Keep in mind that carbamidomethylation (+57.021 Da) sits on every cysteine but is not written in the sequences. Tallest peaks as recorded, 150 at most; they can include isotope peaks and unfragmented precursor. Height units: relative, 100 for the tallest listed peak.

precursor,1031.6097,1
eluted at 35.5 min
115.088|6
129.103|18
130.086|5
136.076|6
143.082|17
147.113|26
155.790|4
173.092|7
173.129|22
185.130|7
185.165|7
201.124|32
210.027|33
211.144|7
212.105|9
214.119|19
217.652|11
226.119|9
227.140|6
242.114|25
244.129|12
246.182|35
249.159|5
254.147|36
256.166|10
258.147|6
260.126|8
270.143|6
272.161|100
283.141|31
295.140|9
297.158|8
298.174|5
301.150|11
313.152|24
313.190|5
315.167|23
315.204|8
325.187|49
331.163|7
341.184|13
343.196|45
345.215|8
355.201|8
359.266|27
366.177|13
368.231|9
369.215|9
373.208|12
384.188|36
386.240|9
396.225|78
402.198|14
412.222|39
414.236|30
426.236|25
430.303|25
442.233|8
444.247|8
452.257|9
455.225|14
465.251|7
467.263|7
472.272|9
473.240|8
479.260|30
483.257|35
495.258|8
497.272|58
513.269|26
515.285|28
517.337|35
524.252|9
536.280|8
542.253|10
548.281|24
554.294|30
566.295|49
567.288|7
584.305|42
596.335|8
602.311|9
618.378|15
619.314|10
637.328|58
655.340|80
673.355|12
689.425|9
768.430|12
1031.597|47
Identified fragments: 272.161 -> b3+, 655.340 -> b8-H2O+, 396.225 -> b5-H2O+, 497.272 -> b6-H2O+, 343.196 -> b4+, 584.305 -> b7-H2O+, 517.337 -> y5+, 246.182 -> y2+, 201.124 -> b2+, 414.236 -> b5+, 515.285 -> b6+, 359.266 -> y3+, 147.113 -> y1+, 242.114 -> int ATS-H2O, 430.303 -> y4+, 315.167 -> int AAAT, 173.129 -> a2+, 214.119 -> int AAA, 129.103 -> y1-H2O+, 143.082 -> int AA, 618.378 -> y6+, 673.355 -> b8+, 768.430 -> b9-H2O+, 244.129 -> int AAT, 373.208 -> int TSAL, 256.166 -> int IAA, 689.425 -> y7+, 602.311 -> b7+, 386.240 -> a5+, 226.119 -> int AAT-H2O, 315.204 -> a4+, 260.126 -> int ATS, 173.092 -> int AT, 185.130 -> int IA, 331.163 -> int AATS, 115.088 -> int AA-CO
Top hit: SIAAATSALVK (99%)
Modifications: none; Formula: C45H82N12O15; Monoisotopic mass: 1030.6023 Da; Explained intensity: 51%; Bond coverage: 9 of 10; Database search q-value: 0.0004

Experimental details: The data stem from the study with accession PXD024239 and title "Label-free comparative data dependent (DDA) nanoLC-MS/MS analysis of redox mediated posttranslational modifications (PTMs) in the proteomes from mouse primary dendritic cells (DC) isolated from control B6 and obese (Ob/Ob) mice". The sample comes from Mus musculus. Protease: trypsin. The instrument in this experiment was Q Exactive HF.